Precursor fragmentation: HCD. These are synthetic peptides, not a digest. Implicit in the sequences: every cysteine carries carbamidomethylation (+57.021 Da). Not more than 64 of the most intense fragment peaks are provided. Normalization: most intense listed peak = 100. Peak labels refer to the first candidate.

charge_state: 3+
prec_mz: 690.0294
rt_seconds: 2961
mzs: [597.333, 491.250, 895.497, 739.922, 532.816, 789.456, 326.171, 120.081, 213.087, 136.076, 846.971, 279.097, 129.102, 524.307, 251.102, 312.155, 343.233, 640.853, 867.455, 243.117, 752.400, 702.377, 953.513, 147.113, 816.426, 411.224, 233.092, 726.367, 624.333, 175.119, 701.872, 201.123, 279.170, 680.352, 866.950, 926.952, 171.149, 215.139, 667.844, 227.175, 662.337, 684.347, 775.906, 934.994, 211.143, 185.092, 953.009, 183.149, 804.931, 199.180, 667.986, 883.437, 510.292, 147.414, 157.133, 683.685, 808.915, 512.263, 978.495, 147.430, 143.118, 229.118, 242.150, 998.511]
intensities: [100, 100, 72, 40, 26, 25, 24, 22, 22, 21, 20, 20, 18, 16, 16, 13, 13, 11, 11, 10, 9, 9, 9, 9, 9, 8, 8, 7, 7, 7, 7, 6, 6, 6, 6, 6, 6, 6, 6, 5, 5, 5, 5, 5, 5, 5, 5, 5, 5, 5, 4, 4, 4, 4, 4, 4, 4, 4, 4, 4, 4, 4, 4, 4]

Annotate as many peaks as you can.
147.113 y1 | 343.233 y3 | 532.816 y9²⁺ | 640.853 y11²⁺ | 739.922 y13²⁺ | 789.456 y14²⁺ | 846.971 y15²⁺ | 895.497 y16²⁺ | 597.333 y16³⁺ | 953.009 y17²⁺ | 279.097 b2 | 129.102 y1-H2O | 524.307 y9-NH3²⁺ | 251.102 a2 | 684.347 precursor-NH3³⁺ | 312.155 int(PDV) | 411.224 int(PDVV) | 510.292 int(PDVVV) | 120.081 immonium F | 136.076 immonium Y | 953.513 y17²⁺ iso1

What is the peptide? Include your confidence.
YDPDVVVTDFRFGTIPVK (99%)